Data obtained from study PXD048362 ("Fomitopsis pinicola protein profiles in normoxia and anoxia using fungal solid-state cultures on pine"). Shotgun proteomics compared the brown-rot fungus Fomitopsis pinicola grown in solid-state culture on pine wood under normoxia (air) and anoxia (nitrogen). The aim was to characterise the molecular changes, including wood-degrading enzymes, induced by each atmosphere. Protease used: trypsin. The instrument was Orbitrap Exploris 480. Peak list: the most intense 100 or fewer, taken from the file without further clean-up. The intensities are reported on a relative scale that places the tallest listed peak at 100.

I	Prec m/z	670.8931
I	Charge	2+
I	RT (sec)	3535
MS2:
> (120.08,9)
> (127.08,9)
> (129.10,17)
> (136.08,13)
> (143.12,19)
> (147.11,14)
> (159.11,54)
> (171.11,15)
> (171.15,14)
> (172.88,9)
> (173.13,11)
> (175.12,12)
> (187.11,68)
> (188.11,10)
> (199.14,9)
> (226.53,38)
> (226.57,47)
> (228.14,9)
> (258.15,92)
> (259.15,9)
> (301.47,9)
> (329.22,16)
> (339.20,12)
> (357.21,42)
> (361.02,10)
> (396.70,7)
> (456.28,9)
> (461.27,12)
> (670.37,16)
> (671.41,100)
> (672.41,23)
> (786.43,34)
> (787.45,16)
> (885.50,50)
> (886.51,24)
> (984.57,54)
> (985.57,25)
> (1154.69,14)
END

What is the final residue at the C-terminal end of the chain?
Residue: lysine (K).

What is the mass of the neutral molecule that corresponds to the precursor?
With 1.00728 as the proton mass, (m/z − 1.00728) × 2 = 1339.772 Da.

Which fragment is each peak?
y1 +K: 147.11
y4 +QSV: 461.27
y7 +DPI: 786.43
y8 +V: 885.50
y9 +V: 984.57
y11 +AV: 1154.69
b2 +SV: 187.11
b3 +A: 258.15
b4 +V: 357.21
b5 +V: 456.28
y1-H2O: 129.10
b4-H2O: 339.20
a2: 159.11
a4: 329.22
internal VA-CO: 143.12
internal VA: 171.11
internal VV-CO: 171.15
internal VV: 199.14
b2 iso1: 188.11
b3 iso1: 259.15
y8 iso1: 886.51
y9 iso1: 985.57

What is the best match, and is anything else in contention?
SVAVVVDPIQSVK
ID confidence: confident

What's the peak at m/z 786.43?
The annotation at m/z 786.43 is y7, which stands for the last 7 residues (DPIQSVK), charge 1+.

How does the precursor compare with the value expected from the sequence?
The error is +0.4 ppm relative to the theoretical m/z of 670.8928.

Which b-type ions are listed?
b2, b3, b4 and b5.

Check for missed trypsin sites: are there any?
Missed cleavages: none.